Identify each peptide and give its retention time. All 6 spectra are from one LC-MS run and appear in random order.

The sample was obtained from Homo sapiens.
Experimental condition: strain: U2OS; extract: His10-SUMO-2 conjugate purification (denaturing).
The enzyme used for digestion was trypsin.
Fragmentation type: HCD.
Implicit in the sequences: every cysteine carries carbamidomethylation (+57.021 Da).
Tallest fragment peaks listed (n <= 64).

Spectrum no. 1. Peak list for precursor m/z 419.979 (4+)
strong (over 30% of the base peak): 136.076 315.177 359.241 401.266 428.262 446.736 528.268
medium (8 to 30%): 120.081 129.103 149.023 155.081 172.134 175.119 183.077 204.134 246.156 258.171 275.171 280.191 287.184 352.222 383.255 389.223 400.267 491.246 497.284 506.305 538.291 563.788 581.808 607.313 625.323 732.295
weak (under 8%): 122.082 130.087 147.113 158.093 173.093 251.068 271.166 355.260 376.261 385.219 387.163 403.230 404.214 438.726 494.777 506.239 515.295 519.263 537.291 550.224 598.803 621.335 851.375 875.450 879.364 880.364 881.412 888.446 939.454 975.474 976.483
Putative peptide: RSALSSSLRDLSEAGK
Estimated confidence: 99%
Other contenders: none
Ions assigned:
| m/z | ion |
|---|---|
| 129.103 | y1-H2O |
| 130.087 | y1-NH3 |
| 147.113 | y1 |
| 158.093 | b3²⁺ |
| 204.134 | y2 |
| 275.171 | y3 |
| 287.184 | a3 |
| 315.177 | b3 |
| 385.219 | int(LRD) |
| 400.267 | a4 |
| 404.214 | y4 |
| 428.262 | b4 |
| 491.246 | y5 |
| 494.777 | y9²⁺ |
| 497.284 | b5-H2O |
| 515.295 | b5 |
| 537.291 | b10²⁺ |
| 538.291 | y10²⁺ |
| 581.808 | y11²⁺ |
| 625.323 | y12²⁺ |
RT (min): 42.0

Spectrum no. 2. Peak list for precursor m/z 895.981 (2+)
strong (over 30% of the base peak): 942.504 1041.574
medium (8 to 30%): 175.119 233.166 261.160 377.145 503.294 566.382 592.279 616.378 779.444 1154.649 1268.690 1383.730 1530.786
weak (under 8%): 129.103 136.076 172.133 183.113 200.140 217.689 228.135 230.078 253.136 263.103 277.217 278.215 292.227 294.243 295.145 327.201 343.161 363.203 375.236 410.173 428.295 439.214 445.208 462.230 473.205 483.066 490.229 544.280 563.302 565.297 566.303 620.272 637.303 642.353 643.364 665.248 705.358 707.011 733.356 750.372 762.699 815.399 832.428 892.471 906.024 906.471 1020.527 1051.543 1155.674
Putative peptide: LFFDNLVYYIQTVR
Estimated confidence: 99%
Other contenders: none
Ions assigned:
| m/z | ion |
|---|---|
| 136.076 | imm(Y) |
| 175.119 | y1 |
| 200.140 | int(NL-CO) |
| 228.135 | int(NL) |
| 230.078 | int(DN) |
| 233.166 | a2 |
| 261.160 | b2 |
| 263.103 | int(FD) |
| 295.145 | int(FF) |
| 327.201 | int(NLV) |
| 343.161 | int(DNL) |
| 375.236 | y3 |
| 377.145 | int(FDN) |
| 410.173 | int(FFD) |
| 490.229 | int(FDNL) |
| 503.294 | y4 |
| 616.378 | y5 |
| 620.272 | b5-NH3 |
| 637.303 | b5 |
| 733.356 | b6-NH3 |
| 779.444 | y6 |
| 832.428 | b7-NH3 |
| 942.504 | y7 |
| 1041.574 | y8 |
| 1154.649 | y9 |
| 1268.690 | y10 |
| 1383.730 | y11 |
| 1530.786 | y12 |
RT (min): 101.6

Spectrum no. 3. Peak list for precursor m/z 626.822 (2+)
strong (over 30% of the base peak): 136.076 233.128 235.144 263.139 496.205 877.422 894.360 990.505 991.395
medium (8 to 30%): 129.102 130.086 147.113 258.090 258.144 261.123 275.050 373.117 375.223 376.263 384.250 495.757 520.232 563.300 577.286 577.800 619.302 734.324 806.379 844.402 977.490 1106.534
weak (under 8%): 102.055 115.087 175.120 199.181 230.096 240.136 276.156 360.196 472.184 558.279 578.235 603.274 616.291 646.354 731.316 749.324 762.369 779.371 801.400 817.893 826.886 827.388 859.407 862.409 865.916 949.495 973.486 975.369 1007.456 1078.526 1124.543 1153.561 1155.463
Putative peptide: VYLACRDVEK
Estimated confidence: 99%
Other contenders: none
Ions assigned:
| m/z | ion |
|---|---|
| 102.055 | imm(E) |
| 129.102 | y1-H2O |
| 130.086 | y1-NH3 |
| 136.076 | imm(Y) |
| 147.113 | y1 |
| 235.144 | a2 |
| 258.144 | y2-H2O |
| 263.139 | b2 |
| 276.156 | y2 |
| 375.223 | y3 |
| 495.757 | y8²⁺ |
| 577.286 | y9²⁺ |
| 646.354 | y5 |
| 806.379 | y6 |
| 859.407 | y7-H2O |
| 877.422 | y7 |
| 949.495 | a8 |
| 973.486 | y8-NH3 |
| 977.490 | b8 |
| 990.505 | y8 |
| 1106.534 | b9 |
| 1153.561 | y9 |
Another precursor seems to contribute: PYPCDVCGQR/2 at m/z 626.27, with y1 175.120, b2 261.123, y3 360.196, y4 520.232, y5 619.302, y6 734.324, y7 894.360
RT (min): 29.9

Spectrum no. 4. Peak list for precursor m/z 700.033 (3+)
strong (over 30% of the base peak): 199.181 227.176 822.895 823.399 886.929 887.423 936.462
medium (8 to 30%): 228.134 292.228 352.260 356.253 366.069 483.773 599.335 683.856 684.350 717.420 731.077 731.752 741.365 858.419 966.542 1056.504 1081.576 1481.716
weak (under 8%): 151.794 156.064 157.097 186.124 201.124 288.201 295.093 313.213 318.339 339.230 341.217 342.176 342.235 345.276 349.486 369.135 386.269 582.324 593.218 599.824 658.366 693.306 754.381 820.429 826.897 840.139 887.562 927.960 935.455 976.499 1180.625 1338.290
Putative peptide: LLVGAYDADVDIRDYSGKK
Estimated confidence: 99%
Other contenders: none
Ions assigned:
| m/z | ion |
|---|---|
| 157.097 | int(VG) |
| 186.124 | int(GK) |
| 199.181 | a2 |
| 227.176 | b2 |
| 228.134 | int(VGA) |
| 341.217 | int(LVGA) |
| 483.773 | y8²⁺ |
| 582.324 | y5 |
| 683.856 | y12²⁺ |
| 741.365 | y13²⁺ |
| 822.895 | y14²⁺ |
| 823.399 | y14²⁺ M+1 |
| 858.419 | y15²⁺ |
| 886.929 | y16²⁺ |
| 887.423 | y16²⁺ M+1 |
| 927.960 | y17-NH3²⁺ |
| 936.462 | y17²⁺ |
| 966.542 | y8 |
| 976.499 | b18²⁺ |
| 1081.576 | y9 |
| 1180.625 | y10 |
| 1481.716 | y13 |
RT (min): 56.4

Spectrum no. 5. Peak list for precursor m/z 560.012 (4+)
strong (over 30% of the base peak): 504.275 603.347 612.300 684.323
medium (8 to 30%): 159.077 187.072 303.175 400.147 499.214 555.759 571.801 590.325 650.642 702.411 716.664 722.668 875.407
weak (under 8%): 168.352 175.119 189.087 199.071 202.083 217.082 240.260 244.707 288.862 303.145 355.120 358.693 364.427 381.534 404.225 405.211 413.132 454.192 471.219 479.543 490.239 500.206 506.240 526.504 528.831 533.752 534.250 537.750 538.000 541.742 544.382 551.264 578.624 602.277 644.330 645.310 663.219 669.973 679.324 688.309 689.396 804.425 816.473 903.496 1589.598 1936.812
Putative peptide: ADTDTSCRSTPSLERQEQR
Estimated confidence: 99%
Other contenders: none
Ions assigned:
| m/z | ion |
|---|---|
| 159.077 | a2 |
| 175.119 | y1 |
| 187.072 | b2 |
| 189.087 | int(TS) |
| 199.071 | int(DT-H2O) |
| 217.082 | int(DT) |
| 303.175 | y2 |
| 358.693 | y5²⁺ |
| 381.534 | y9³⁺ |
| 555.759 | precursor-NH3⁴⁺ |
| 571.801 | y9²⁺ |
| 578.624 | y14³⁺ |
| 612.300 | y15³⁺ |
| 650.642 | y16³⁺ |
| 684.323 | y17³⁺ |
| 688.309 | b18³⁺ |
| 722.668 | y18³⁺ |
RT (min): 24.2

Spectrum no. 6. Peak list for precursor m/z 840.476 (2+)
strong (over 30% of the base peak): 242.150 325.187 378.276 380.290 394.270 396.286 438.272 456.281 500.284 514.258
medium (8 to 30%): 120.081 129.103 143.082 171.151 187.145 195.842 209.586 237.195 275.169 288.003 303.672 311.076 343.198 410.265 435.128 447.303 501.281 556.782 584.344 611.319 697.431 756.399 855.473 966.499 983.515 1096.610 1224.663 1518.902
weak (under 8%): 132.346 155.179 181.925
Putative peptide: (carb)-VVTIQLQVQQPQQK
Estimated confidence: 99%
Other contenders: none
Ions assigned:
| m/z | ion |
|---|---|
| 129.103 | y1-H2O |
| 143.082 | b1 |
| 242.150 | b2 |
| 275.169 | y2 |
| 325.187 | b3-H2O |
| 343.198 | b3 |
| 438.272 | b4-H2O |
| 456.281 | b4 |
| 500.284 | y4 |
| 584.344 | b5 |
| 611.319 | y5-NH3 |
| 697.431 | b6 |
| 756.399 | y6 |
| 855.473 | y7 |
| 966.499 | y8-NH3 |
| 983.515 | y8 |
| 1096.610 | y9 |
| 1224.663 | y10 |
RT (min): 65.6